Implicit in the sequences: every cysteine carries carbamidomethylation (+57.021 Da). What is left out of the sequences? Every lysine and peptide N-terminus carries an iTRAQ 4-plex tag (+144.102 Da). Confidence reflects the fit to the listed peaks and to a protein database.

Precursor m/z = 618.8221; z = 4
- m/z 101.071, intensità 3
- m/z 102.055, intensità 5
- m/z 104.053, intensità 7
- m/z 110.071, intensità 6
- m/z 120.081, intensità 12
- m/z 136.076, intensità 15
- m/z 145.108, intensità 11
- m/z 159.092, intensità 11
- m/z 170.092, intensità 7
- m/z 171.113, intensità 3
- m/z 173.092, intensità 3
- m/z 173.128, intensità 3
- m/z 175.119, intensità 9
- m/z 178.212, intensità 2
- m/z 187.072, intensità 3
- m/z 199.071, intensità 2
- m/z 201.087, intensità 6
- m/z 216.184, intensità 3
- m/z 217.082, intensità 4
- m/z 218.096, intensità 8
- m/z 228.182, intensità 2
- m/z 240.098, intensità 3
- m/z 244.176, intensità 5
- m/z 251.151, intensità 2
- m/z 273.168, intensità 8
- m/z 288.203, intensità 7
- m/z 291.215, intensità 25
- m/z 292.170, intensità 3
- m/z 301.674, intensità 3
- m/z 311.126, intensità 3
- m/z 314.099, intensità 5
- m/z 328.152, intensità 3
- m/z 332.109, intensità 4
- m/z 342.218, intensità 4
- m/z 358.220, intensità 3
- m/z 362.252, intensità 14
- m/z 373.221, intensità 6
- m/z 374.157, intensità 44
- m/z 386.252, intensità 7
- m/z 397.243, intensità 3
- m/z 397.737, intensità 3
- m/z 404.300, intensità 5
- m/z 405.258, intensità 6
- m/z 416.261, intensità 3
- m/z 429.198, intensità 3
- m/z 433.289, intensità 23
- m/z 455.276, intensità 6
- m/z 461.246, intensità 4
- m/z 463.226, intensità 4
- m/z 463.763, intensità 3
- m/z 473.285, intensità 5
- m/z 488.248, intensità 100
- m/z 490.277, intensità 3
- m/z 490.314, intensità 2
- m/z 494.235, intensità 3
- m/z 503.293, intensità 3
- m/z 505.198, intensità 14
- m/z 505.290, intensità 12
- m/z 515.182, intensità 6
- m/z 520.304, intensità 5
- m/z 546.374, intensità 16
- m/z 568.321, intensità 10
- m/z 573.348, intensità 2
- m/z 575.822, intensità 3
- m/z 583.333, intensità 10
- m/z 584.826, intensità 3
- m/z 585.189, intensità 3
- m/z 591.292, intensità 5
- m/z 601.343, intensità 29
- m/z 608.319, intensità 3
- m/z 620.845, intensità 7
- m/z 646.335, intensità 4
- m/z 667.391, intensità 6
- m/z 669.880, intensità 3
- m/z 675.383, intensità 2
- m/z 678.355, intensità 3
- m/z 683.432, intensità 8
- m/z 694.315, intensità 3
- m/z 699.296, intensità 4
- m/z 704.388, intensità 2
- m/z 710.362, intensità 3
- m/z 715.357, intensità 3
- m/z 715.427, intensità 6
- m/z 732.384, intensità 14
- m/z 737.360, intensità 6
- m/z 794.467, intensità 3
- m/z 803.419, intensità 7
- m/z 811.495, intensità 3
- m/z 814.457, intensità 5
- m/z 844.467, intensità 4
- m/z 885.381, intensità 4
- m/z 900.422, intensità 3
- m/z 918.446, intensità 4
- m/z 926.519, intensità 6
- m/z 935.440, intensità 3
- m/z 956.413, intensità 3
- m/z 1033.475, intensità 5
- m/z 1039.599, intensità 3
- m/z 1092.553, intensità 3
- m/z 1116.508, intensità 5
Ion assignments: y1 +K 291.215 | y2 +A 362.252 | y3 +A 433.289 | y4 +L 546.374 | y5 +H 683.432 | y5++ 342.218 | y6 +Q 811.495 | y7 +D 926.519 | y7++ 463.763 | y8 +L 1039.599 | y8++ 520.304 | y9++ +E 584.826 | y11++ +VA 669.880 | b1 +Q 273.168 | b2 +I 386.252 | b3 +S 473.285 | b4 +Q 601.343 | b5 +M 732.384 | b6 +A 803.419 | b7 +D 918.446 | b8 +D 1033.475 | y3-NH3 416.261 | y6-NH3 794.467 | y6-NH3++ 397.737 | y9-H2O++ 575.822 | b3-H2O 455.276 | b4-H2O 583.333 | b5-NH3 715.357 | b9-H2O 1116.508 | a4 573.348 | a5 704.388 | internal-DDT-H2O 314.099 | internal-DDT 332.109 | internal-AELD 429.198 | internal-LDQH 494.235 | immonium Q 101.071 | immonium E 102.055 | immonium M 104.053 | immonium H 110.071 | intact tag 145.108
Peptide call: QISQMADDTVAELDQHLAAK
Estimated confidence: 99%
Modifications: only the fixed ones | Calculated mass: 2471.2570 Da | Precursor mass error: +0.9 ppm | Intensity explained: 40% | Protein match: Ribosome-recycling factor, mitochondrial (Mrrf, Q9D6S7) | Position in protein: 237-256 | Species: Mus musculus | Residues whose order the peaks leave open: V10-A11

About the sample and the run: The sample is from Mus musculus. The sample: material: sperm; itraq mix: Cmtm4 knockout and wild type. Digestion of the proteins employed trypsin. Measurements were performed with Q Exactive as the instrument.